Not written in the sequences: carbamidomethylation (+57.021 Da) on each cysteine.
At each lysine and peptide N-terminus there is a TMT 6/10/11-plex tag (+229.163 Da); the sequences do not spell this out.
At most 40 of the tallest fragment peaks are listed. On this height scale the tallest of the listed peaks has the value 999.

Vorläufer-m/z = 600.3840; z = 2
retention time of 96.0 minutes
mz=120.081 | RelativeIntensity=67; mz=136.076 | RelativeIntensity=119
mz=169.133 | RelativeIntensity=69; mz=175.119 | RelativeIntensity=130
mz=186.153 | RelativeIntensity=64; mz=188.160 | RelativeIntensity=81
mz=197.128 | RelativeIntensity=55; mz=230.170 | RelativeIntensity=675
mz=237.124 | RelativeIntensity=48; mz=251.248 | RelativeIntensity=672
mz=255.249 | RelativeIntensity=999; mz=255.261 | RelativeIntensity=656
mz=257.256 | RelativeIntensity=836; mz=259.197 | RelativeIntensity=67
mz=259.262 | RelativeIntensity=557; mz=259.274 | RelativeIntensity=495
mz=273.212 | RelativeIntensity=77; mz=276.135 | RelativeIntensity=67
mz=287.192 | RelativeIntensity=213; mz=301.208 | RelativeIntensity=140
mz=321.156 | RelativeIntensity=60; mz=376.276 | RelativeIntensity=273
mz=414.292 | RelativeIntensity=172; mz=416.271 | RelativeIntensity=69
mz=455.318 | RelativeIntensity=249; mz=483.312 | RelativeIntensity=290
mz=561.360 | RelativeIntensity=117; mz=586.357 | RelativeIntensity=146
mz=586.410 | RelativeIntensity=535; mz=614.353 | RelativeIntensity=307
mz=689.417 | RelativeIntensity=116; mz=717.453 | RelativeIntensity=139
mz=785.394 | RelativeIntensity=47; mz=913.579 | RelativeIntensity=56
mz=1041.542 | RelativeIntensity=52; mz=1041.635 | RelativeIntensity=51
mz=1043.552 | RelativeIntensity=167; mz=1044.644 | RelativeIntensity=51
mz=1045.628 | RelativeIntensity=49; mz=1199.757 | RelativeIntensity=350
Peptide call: GPVMPIK
Confidence: 0.90
Lower-ranked matches: -
Precursor error: +1.7 ppm; Bond coverage: 4 of 6; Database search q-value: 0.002; Protein's organism: Cyprinodon variegatus; Residues the ladder does not order: P2-V3, P5-I6
Ion assignments: 230.17 (intact tag); 586.41 (y3); 1199.76 (parent); 614.35 (b4); 483.31 (b3); 376.28 (y1); 455.32 (a3); 287.19 (b1); 586.36 (a4); 717.45 (y4); 259.20 (a1); 913.58 (y6)

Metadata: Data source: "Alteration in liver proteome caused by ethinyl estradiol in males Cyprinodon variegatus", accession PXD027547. Sample organism: Cyprinodon variegatus. Experimental condition: run type: fraction series; material: liver; sex: male; TMT mix: 5 ethinyl estradiol 100 ng/L pools and 5 solvent control (DMSO) pools; time: 7 days exposure. Digestion: trypsin. Data acquired on LTQ Orbitrap Elite.